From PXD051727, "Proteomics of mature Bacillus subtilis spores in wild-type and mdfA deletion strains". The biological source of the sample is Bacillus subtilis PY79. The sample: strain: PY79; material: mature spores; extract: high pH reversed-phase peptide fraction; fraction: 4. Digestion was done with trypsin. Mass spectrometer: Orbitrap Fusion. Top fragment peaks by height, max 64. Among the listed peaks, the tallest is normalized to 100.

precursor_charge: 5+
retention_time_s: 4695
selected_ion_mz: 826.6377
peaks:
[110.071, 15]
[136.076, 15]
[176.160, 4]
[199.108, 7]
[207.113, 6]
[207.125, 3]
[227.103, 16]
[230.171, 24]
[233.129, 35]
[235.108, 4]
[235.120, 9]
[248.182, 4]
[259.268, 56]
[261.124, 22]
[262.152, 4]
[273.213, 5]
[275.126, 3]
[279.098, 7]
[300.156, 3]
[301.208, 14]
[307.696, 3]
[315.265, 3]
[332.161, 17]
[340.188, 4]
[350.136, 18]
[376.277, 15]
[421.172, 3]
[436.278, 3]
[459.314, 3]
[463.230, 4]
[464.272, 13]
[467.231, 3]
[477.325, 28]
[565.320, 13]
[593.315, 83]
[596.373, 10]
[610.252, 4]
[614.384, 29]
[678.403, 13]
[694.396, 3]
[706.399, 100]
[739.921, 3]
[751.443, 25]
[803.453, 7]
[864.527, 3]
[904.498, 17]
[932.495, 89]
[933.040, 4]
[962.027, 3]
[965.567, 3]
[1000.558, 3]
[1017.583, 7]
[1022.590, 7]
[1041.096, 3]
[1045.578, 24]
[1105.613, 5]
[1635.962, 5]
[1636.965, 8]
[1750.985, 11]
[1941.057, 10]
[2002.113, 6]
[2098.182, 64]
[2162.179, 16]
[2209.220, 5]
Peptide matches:
1) (+229.16)-AYELPELPYAYDALEPHIDK(+229.16)ETM(+15.99)TIHHTK(+229.16) (very strong)
Modifications: a TMT 6/10/11-plex tag on the N-terminus, a TMT 6/10/11-plex tag on K20, oxidation on M23 and a TMT 6/10/11-plex tag on K29; Calculated monoisotopic mass: 4128.1487 Da; Matched intensity: 87%; Backbone bonds with an ion: 14 of 28; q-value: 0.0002; From protein: Superoxide dismutase [Mn] (sodA, P54375); Location: 2-30; Precursor neutral mass: 4128.152 Da; Order not fixed by the main ion series: P8-E15, P16-M23
Interpreted peaks: [(376.277, "y1"), (477.325, "y2"), (614.384, "y3"), (307.696, "y3²⁺"), (751.443, "y4"), (864.527, "y5"), (965.567, "y6"), (2162.179, "y14"), (301.208, "b1"), (464.272, "b2"), (593.315, "b3"), (706.399, "b4"), (803.453, "b5"), (932.495, "b6"), (1045.578, "b7"), (459.314, "y2-H2O"), (596.373, "y3-H2O"), (1635.962, "y10-CH4SO"), (1750.985, "y11-CH4SO"), (2098.182, "y14-CH4SO"), (273.213, "a1"), (436.278, "a2"), (565.320, "a3"), (678.403, "a4"), (904.498, "a6"), (1017.583, "a7"), (199.108, "int PE-CO"), (207.113, "int YA-CO"), (207.125, "int PH-CO"), (227.103, "int PE"), (233.129, "int PY-CO"), (235.108, "int YA"), (235.120, "int PH"), (261.124, "int PY"), (275.126, "int HH"), (279.098, "int YD"), (300.156, "int DAL"), (332.161, "int PYA"), (340.188, "int ELP"), (350.136, "int AYD"), (421.172, "int AYDA"), (463.230, "int PHID"), (610.252, "int PYAYD"), (110.071, "imm. H"), (136.076, "imm. Y"), (230.171, "whole tag"), (1636.965, "y10-CH4SO iso1")]